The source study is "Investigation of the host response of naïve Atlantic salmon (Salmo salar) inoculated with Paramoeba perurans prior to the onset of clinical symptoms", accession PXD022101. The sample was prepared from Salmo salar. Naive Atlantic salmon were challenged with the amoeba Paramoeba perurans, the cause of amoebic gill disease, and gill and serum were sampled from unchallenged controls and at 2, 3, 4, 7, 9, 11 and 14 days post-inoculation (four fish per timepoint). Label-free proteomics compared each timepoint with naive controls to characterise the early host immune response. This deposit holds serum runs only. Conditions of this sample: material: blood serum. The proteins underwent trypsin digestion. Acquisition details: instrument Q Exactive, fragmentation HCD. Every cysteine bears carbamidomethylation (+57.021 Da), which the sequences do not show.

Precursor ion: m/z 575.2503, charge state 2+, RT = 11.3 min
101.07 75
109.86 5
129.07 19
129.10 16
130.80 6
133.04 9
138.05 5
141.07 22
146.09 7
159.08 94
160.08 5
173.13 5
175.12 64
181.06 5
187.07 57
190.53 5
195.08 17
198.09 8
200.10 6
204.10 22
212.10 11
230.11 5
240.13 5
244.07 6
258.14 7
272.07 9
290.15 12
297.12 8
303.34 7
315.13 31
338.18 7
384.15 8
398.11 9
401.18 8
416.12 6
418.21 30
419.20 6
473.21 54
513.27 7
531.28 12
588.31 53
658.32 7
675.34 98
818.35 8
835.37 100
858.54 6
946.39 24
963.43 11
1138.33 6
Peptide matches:
#1 DAQCSGLQDR [99%]
PTMs: only the fixed ones; Theoretical neutral mass: 1148.4880 Da; Intensity explained: 75%; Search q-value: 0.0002; Protein: Leucine-rich repeat-containing protein DDB_G0290503 isoform X1 (LOC106569441, A0ABM3CUI0); Protein's organism: Salmo salar; Precursor neutral mass: 1148.486 Da; Order not shown by the fragments: D1-A2
Assigned peaks: 101.07: imm Q | 133.04: imm C(cam) | 159.08: a2 | 160.08: a2+i | 175.12: y1 | 187.07: b2 | 200.10: internal-AQ | 240.13: internal-SGL-H2O | 258.14: internal-SGL | 290.15: y2 | 297.12: b3-H2O | 315.13: b3 | 338.18: y6^2 | 401.18: y3-NH3 | 418.21: y3 | 473.21: y8-H2O^2 | 531.28: y4 | 588.31: y5 | 658.32: y6-NH3 | 675.34: y6 | 818.35: y7-NH3 | 835.37: y7 | 963.43: y8